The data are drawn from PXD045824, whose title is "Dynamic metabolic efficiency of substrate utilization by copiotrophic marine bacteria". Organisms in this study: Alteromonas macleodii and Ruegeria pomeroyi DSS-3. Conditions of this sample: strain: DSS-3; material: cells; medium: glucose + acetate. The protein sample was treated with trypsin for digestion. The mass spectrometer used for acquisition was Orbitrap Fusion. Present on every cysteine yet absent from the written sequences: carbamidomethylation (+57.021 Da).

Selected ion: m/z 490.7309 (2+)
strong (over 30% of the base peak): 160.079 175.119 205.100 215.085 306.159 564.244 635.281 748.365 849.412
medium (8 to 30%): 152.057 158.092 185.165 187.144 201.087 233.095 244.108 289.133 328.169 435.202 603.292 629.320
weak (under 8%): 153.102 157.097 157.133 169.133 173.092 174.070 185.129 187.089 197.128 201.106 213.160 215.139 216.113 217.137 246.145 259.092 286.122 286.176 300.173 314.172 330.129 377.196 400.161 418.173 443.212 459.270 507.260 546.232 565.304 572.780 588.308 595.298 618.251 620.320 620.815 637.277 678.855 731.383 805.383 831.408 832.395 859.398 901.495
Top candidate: MTIAEEMR
ID confidence: 0.99
Other possibilities: n/a
PTMs: none
Theoretical neutral mass: 979.4467 Da
Mass error: +0.6 ppm
Explained intensity: 68%
Backbone bonds with an ion: 7 of 7
Taxon: Ruegeria pomeroyi
Observed mass: 979.447 Da
Order not shown by the fragments: none
Marked peaks: 157.133 internal IA-CO, 158.092 y1-NH3, 173.092 internal AE-CO, 175.119 y1, 185.129 internal IA, 187.144 internal TI-CO, 197.128 internal TI-H2O, 201.087 internal AE, 205.100 a2, 215.085 b2-H2O, 215.139 internal TI, 233.095 b2, 259.092 internal EE, 286.176 internal TIA, 289.133 y2-NH3, 306.159 y2, 314.172 internal IAE, 328.169 b3-H2O, 330.129 internal AEE, 418.173 y3-NH3, 435.202 y3, 443.212 internal IAEE, 546.232 y4-H2O, 564.244 y4, 618.251 y5-NH3, 635.281 y5, 748.365 y6, 831.408 y7-H2O, 849.412 y7